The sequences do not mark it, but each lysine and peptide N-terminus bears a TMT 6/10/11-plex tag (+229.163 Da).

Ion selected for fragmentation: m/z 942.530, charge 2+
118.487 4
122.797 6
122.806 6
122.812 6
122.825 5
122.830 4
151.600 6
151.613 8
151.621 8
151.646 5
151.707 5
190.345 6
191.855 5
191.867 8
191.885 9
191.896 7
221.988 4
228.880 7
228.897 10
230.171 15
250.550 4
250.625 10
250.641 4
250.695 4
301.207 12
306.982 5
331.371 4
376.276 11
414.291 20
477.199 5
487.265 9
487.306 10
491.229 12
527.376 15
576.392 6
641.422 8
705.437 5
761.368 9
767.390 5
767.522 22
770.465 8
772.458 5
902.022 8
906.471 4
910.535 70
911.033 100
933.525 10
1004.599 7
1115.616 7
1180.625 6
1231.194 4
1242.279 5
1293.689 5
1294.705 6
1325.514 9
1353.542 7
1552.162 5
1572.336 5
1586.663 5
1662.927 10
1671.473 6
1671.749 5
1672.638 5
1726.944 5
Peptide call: ALINEYVM[Oxidation]ESLK
How sure: 99%
Modified residues: oxidation on M8; Formula: C79[13C]8H144N16[15N]2O25S; Intensity explained: 46%; Bond coverage: 9 of 11; Observed mass: 1883.045 Da
Ions assigned: 230.17 is intact tag, 301.21 is b(1), 376.28 is y(1), 414.29 is b(2), 527.38 is b(3), 576.39 is y(3), 641.42 is b(4), 705.44 is y(4), 770.47 is b(5), 910.54 is precursor-CH4SO++, 911.03 is precursor-CH4SO++ iso1, 933.53 is b(6), 1293.69 is y(9)-CH4SO

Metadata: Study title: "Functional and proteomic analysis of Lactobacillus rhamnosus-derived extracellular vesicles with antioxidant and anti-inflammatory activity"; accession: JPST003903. The origin of the sample is Lacticaseibacillus rhamnosus. Recorded for this sample: strain: BS-Pro-8 (KCTC 15876BP); material: bacterial vesicles (extracellular vesicles and cell-derived vesicles, pooled); method: TMT 6-plex, nano-LC C18, Orbitrap Exploris 480; tmt channels: extracellular vesicles and cell-derived vesicles. The protein sample was treated with trypsin for digestion. The peptide ions were fragmented by HCD.